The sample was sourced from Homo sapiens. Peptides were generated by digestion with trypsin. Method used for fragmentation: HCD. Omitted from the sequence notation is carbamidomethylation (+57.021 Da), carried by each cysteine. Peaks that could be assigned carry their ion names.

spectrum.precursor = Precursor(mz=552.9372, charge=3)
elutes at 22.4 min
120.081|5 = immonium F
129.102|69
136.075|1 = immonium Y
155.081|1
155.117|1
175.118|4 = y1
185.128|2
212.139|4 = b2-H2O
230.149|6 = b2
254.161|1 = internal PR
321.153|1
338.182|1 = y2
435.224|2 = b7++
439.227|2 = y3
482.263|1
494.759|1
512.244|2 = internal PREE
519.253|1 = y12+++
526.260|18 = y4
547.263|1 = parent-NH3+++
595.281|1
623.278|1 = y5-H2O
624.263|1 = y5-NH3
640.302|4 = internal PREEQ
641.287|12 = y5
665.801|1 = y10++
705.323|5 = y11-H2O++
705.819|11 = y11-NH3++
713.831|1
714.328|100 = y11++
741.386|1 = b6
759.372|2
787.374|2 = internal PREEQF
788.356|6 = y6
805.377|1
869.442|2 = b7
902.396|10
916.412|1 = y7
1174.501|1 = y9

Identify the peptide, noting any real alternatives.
{"TKPREEQFN(+0.98)STYR": "confident"}